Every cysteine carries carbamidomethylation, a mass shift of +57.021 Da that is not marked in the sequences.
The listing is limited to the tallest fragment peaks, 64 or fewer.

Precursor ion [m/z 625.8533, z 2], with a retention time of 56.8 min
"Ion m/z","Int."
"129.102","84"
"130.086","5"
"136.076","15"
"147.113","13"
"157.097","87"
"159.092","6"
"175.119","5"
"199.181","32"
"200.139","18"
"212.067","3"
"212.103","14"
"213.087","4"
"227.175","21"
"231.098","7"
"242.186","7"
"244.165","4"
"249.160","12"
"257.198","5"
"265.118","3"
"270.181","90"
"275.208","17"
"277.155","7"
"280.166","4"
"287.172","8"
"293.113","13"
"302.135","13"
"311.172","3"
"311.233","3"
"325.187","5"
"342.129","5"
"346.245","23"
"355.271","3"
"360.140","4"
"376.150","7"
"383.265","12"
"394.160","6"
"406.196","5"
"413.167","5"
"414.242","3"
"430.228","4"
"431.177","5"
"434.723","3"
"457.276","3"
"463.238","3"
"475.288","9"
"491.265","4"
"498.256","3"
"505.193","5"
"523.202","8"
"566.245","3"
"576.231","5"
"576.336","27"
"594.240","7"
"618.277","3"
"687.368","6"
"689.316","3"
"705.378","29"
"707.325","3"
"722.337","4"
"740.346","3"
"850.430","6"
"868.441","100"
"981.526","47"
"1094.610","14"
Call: [+43.0058]-LLIYETEAKK (prob. 0.99)
Molecular formula: C57H95N13O18
Theoretical neutral mass: 1249.6918 Da
Error: +0.2 ppm
Matched intensity: 88%
Protein match: RNA-binding protein 25 (RBM25, P49756)
Species: Homo sapiens
Measured neutral mass: 1249.692 Da
Order not shown by the fragments: none
Peaks accounted for:
129.102: a1
130.086: y1-17
136.076: imm. Y
147.113: y1
157.097: b1
199.181: LI-28 internal
200.139: AK internal
213.087: ET-18 internal
227.175: LI internal
231.098: ET internal
242.186: a2
249.160: IY-28 internal
257.198: y2-18
265.118: YE-28 internal
270.181: b2
275.208: y2
277.155: IY internal
293.113: YE internal
302.135: TEA internal
342.129: ETE-18 internal
346.245: y3
355.271: a3
360.140: ETE internal
376.150: YET-18 internal
383.265: b3
394.160: YET internal
406.196: IYE internal
430.228: TEAK internal
431.177: ETEA internal
434.723: y7(2+)
457.276: y4-18
475.288: y4
491.265: y8(2+)
523.202: YETE internal
576.336: y5
687.368: y6-18
705.378: y6
850.430: y7-18
868.441: y7
981.526: y8
1094.610: y9

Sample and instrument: The material is from Homo sapiens. Peptides were generated by digestion with trypsin. Fragmentation mode: HCD.